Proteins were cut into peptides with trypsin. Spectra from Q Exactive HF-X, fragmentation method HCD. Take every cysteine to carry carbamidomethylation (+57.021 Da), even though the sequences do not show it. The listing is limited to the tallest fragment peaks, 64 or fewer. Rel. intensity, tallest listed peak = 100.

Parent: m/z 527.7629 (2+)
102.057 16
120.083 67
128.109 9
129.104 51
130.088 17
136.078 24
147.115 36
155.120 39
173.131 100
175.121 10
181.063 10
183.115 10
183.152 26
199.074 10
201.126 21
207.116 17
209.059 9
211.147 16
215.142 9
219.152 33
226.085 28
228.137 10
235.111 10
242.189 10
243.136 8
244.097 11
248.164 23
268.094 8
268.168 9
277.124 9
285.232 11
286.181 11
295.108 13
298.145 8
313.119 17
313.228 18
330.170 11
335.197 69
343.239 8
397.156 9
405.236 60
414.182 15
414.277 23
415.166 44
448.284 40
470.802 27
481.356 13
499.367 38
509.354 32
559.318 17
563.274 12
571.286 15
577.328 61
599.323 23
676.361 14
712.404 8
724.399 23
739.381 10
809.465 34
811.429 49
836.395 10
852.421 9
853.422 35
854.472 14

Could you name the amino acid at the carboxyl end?
K, that is, lysine.

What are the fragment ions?
y1+ +K 147.115 | y2+ +T 248.164 | y3+ +S 335.197 | y4+ +I 448.284 | y5+ +E 577.328 | y6+ +F 724.399 | y7+ +S 811.429 | b2+ +EN 244.097 | y1-H2O+ 129.104 | y1-NH3+ 130.088 | y5-H2O+ 559.318 | b2-H2O+ 226.085 | b3-H2O+ 313.119 | a1+ 102.057 | internal EIS 330.170 | imm(F) 120.083

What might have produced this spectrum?
ENSFEISTK
Reliability: confident
Other contenders: n/a

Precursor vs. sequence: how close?
The calculated m/z comes out at 527.7562, for an error of +12.7 ppm.

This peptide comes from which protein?
DUF4352 domain-containing protein (RAK27_05090, A0AAW9K3S2, Carnobacterium maltaromaticum), residues 75 to 83.